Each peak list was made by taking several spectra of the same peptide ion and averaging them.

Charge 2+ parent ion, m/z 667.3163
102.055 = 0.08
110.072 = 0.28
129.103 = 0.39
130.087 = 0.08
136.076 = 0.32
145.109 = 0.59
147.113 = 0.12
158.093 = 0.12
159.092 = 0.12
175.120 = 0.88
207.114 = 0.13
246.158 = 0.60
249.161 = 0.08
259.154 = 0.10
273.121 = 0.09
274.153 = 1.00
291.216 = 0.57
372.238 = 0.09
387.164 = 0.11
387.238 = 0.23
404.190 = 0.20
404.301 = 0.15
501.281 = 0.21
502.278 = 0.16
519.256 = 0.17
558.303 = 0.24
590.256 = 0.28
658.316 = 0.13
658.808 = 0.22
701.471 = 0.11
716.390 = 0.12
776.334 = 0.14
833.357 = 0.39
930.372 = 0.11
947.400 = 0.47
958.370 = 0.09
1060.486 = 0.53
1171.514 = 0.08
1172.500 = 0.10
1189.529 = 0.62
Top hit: (+144.10)-EINGWGENDR
Posterior probability: 0.99
Competing matches: nothing close
Intensity explained: 64%
Explained peaks: 175.120 [y1], 404.190 [y3], 590.256 [y5], 776.334 [y6], 833.357 [y7], 947.400 [y8], 1060.486 [y9], 274.153 [b1], 387.238 [b2], 501.281 [b3], 558.303 [b4], 158.093 [y1-17], 273.121 [y2-17], 387.164 [y3-17], 930.372 [y8-17], 246.158 [a1], 658.316 [parent-18(2+)], 658.808 [parent-17(2+)], 102.055 [immonium E], 159.092 [immonium W], 145.109 [intact tag]

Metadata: organism=Plasmodium falciparum. MS/MS fragmentation: HCD.